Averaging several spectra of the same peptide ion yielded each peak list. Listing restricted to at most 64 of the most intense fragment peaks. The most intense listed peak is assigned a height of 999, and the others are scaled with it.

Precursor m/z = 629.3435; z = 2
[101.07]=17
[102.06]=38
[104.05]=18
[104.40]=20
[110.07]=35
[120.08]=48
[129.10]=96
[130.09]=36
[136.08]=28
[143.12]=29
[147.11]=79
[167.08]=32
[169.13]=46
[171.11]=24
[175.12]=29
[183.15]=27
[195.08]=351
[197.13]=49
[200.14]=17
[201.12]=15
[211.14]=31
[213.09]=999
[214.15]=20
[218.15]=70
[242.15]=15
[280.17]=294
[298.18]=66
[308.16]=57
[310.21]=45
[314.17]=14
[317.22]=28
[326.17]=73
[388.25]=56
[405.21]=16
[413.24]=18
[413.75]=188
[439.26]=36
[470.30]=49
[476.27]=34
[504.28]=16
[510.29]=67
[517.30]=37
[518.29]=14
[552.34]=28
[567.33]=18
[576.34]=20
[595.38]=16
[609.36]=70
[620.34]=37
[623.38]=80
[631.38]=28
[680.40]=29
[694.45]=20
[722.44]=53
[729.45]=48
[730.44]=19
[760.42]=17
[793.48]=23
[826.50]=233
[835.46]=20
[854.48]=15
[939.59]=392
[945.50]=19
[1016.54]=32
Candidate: QLAGQELLETR
Probability: 90%
Elemental formula: C53H92N16O19
Theoretical neutral mass: 1256.6725 Da
Intensity explained: 6%
Backbone bonds with an ion: 7 of 10
Organism: Escherichia coli
Peak identities: 175.12 [y1]; 405.21 [y3]; 518.29 [y4]; 631.38 [y5]; 760.42 [y6]; 945.50 [y8]; 1016.54 [y9]; 242.15 [b2]; 101.07 [a1]; 214.15 [a2]; 620.34 [precursor-H2O++]; 102.06 [immonium E]

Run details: Organism: Escherichia coli. Fragmentation by HCD.